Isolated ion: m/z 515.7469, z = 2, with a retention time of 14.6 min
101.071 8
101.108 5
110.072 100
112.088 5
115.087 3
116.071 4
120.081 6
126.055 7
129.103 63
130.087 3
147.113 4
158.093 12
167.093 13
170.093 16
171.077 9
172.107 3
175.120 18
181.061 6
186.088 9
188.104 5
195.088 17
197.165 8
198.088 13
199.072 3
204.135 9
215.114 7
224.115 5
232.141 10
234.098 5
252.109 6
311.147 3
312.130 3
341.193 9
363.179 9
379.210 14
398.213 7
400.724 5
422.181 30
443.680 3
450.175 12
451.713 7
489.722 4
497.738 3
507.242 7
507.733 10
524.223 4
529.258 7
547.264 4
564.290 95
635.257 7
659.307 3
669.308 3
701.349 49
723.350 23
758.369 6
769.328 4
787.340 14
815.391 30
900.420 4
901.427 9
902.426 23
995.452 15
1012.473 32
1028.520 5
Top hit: QSGGHGQFGR - 99%
Mods: none | Matched intensity: 57% | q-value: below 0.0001
Fragment assignments:
* 101.071 = a1+
* 110.072 = Imm-H
* 112.088 = Imm-R-NH3
* 120.081 = Imm-F
* 158.093 = y1-NH3+
* 167.093 = internal-GH-CO
* 175.120 = y1+
* 186.088 = internal-GQ
* 188.104 = a2+
* 195.088 = internal-GH
* 198.088 = b2-H2O+
* 199.072 = b2-NH3+
* 215.114 = y2-NH3+
* 232.141 = y2+
* 252.109 = internal-GGH
* 312.130 = b4-H2O+
* 379.210 = y3+
* 450.175 = b5-NH3+
* 451.713 = y9++
* 524.223 = b6+
* 547.264 = y5-NH3+
* 564.290 = y5+
* 635.257 = b7-NH3+
* 701.349 = y6+
* 758.369 = y7+
* 815.391 = y8+
* 902.426 = y9+
Likely also present: KLEEMGHGK, charge 2, m/z 514.77; its peaks: y1+ 147.113, y2+ 204.135, y3+ 341.193, y4+ 398.213, y5+ 529.258, y7+ 787.340, y8+ 900.420

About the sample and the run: Recorded for this sample: material: cell pellet. The sample was digested using trypsin. Instrument: Q Exactive.